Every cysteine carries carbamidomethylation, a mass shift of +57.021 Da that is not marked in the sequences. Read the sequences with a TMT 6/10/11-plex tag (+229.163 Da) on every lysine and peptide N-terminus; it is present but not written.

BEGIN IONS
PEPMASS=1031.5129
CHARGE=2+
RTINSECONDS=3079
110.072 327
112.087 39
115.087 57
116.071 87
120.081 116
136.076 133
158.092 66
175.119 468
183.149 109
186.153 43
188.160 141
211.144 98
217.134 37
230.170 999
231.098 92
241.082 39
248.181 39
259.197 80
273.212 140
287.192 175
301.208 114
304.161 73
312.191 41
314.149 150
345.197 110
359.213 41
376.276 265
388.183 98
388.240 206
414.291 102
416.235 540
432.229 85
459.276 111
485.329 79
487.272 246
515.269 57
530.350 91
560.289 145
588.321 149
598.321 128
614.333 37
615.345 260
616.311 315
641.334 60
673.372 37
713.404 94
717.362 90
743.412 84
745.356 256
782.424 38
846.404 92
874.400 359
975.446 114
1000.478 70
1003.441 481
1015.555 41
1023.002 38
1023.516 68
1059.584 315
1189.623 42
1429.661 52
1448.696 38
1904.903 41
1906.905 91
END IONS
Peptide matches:
1) GEAEEEEPFSLPLTER (0.99)
Elemental formula: C87[13C]4H141N20[15N]O33; Monoisotopic mass: 2061.0105 Da; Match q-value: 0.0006; Organism: Mus musculus; Residues the ladder does not order: P8-L11, P12-T14
Annotated peaks: 112.087 [immonium R-17]; 120.081 [immonium F]; 158.092 [y1-17]; 175.119 [y1]; 183.149 [int. LP-28]; 211.144 [int. LP]; 230.170 [tag ion]; 231.098 [int. TE]; 259.197 [a1]; 287.192 [b1]; 304.161 [y2]; 312.191 [int. PLT]; 388.183 [y3-17]; 388.240 [a2]; 416.235 [b2]; 459.276 [a3]; 487.272 [b3]; 588.321 [a4]; 598.321 [y5-17]; 615.345 [y5]; 616.311 [b4]; 717.362 [a5]; 745.356 [b5]; 846.404 [a6]; 874.400 [b6]; 975.446 [a7]; 1003.441 [b7]; 1023.002 [prec-17^2]; 1059.584 [y9]; 1429.661 [b11-18]

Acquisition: The material is from Mus musculus. Sample details: strain: C57BL/6 background; material: tibialis anterior muscle; health: mixed: healthy and Duchenne muscular dystrophy models; time: 80 weeks of age; multiplexed genotypes: wild type, mdx, mdx52 (3 mice each); fraction: IEF fraction 18. The proteins had been digested by trypsin. Instrument: Q Exactive, HCD.